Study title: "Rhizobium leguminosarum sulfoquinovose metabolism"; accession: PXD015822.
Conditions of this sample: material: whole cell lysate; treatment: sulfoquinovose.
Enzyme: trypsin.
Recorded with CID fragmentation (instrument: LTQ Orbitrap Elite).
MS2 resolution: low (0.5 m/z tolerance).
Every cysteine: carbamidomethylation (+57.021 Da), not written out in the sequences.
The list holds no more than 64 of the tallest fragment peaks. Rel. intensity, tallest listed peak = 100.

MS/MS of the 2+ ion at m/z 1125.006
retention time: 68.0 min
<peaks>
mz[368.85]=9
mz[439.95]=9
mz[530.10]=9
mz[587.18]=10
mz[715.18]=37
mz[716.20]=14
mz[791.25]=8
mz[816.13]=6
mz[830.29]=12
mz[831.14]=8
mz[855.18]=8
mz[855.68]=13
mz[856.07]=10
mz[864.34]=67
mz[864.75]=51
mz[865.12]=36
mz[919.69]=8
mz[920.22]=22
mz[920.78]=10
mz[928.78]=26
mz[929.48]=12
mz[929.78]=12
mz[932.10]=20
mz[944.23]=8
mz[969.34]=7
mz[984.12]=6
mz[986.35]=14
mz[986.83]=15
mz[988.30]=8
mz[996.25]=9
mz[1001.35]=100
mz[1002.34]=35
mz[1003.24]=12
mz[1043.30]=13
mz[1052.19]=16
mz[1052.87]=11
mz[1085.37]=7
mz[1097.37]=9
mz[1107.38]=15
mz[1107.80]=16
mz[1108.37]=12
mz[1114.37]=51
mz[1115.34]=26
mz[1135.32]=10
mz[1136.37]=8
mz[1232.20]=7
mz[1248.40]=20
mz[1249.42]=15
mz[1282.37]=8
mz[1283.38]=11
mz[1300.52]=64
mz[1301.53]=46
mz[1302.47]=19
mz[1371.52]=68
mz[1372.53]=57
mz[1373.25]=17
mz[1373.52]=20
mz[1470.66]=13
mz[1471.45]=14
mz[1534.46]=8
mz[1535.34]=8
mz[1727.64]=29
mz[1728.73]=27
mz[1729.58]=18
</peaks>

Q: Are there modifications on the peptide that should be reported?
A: No reportable modification.

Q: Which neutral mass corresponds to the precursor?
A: 2247.997 Da, obtained as 2 × (m/z − 1.00728).

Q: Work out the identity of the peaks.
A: y4 530.10, y5 +G 587.18, y7 +GA 715.18, y8 +D 830.29, y9 +N 944.23, y10 +G 1001.35, y11 +L 1114.37, y12 +W 1300.52, y13 +A 1371.52, y14 +V 1470.66, y15++ +C 816.13, y16 +P 1727.64, y16++ 864.34, y18++ +DE 986.83, b9 1135.32, b10 +L 1248.40, b13 +GND 1534.46, y11-NH3 1097.37, y12-H2O 1282.37, b8-NH3 932.10, a9 1107.38, y17++ or b17++ 928.78, y7 M+1 716.20, y8 M+1 831.14, y10 M+1 1002.34, y11 M+1 1115.34, b9 M+1 1136.37, b10 M+1 1249.42, y12 M+1 1301.53, y13 M+1 1372.53, b13 M+1 1535.34, y16 M+1 1728.73

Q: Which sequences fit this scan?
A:
1. YNDEPCVAWLGNDGAGHFVK (secure, 99%)

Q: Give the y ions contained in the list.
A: y4, y5, y7, y8, y9, y10, y11, y12, y13, y14, y15, y16 and y18.

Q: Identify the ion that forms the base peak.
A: The signal at m/z 1001.35 is annotated y10: the last 10 residues (GNDGAGHFVK), charge 1+.